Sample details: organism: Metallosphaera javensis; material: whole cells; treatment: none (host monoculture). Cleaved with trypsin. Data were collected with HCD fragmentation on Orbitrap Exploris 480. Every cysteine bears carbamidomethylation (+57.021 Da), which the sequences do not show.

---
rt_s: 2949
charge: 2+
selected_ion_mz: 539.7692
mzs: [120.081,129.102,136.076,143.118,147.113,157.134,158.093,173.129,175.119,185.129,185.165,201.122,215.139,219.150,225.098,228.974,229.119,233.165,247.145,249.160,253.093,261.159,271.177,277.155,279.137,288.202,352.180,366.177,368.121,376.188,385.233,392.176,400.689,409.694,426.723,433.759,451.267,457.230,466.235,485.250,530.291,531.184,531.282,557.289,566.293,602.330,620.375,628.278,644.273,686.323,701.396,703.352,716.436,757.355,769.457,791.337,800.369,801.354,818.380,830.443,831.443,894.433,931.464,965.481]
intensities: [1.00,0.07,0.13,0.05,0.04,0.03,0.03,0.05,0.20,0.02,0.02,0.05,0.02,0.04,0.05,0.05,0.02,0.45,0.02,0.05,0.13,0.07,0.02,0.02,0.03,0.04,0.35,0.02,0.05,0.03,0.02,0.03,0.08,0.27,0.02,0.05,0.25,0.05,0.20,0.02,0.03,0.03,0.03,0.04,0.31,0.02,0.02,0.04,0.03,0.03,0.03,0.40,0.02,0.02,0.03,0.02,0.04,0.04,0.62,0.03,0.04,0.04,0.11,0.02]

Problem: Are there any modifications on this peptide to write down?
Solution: Negative.

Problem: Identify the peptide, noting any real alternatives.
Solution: FLDHDYLR
Probability correct: 0.99

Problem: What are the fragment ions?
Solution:
120.08: immonium F
818.38: y6
233.17: a2
703.35: y5
352.18: y5²⁺
566.29: y4
409.69: y6²⁺
451.27: y3
175.12: y1
466.24: y7²⁺
136.08: immonium Y
253.09: internal-DH
931.46: y7
400.69: y6-H2O²⁺
261.16: b2
225.10: internal-DH-CO
457.23: y7-H2O²⁺
368.12: internal-DHD
201.12: internal-LD-CO
249.16: internal-YL-CO
628.28: b5
288.20: y2
801.35: y6-NH3
800.37: y6-H2O
158.09: y1-NH3
376.19: b3
686.32: y5-NH3
531.18: internal-DHDY
791.34: b6
271.18: y2-NH3
366.18: internal-LDH
277.16: internal-YL
229.12: internal-LD

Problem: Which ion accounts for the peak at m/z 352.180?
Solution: The peak at m/z 352.180 is the ion y5²⁺, which here means the last 5 residues (HDYLR), charge 2+.

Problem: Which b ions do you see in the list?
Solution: b2, b3, b5 and b6.

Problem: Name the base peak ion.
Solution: m/z 120.081 = immonium F; the immonium ion of phenylalanine.

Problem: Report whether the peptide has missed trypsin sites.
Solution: It has none.